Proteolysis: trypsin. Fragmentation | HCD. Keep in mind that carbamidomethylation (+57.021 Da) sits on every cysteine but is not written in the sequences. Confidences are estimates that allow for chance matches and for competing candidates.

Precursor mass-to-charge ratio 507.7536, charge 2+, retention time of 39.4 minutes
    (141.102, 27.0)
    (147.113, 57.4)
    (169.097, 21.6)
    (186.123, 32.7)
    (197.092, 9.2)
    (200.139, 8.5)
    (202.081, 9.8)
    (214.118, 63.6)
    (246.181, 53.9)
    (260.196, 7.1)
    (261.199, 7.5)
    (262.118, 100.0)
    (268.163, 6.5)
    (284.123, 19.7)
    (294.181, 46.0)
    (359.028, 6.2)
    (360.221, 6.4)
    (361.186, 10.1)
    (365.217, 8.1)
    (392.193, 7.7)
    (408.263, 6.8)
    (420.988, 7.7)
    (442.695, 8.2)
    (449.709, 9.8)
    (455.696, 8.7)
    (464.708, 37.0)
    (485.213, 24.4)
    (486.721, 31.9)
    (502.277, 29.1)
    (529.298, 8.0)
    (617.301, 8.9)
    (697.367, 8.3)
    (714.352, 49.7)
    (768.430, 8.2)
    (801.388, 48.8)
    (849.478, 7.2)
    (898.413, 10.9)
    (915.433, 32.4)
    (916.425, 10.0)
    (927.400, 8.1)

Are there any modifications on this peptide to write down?
No modification to report.

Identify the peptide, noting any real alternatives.
VNSPDHAFK (confident)

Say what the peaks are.
y1: 147.113
a2: 186.123
b2-NH3: 197.092
internal NS: 202.081
b2: 214.118
b3-NH3: 284.123
y2: 294.181
y3: 365.217
y7-H2O++: 392.193
y8-NH3++: 449.709
y4: 502.277
y5: 617.301
y6: 714.352
y7: 801.388
y8: 915.433

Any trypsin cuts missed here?
Count: 0.

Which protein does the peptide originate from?
Ubiquinone biosynthesis protein (B9G79_16195, A0A1Z3NC11, Bdellovibrio bacteriovorus), residues 411 to 419.

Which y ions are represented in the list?
y1, y2, y3, y4, y5, y6, y7 and y8.

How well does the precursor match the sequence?
Computed m/z 507.7538, giving -0.4 ppm error.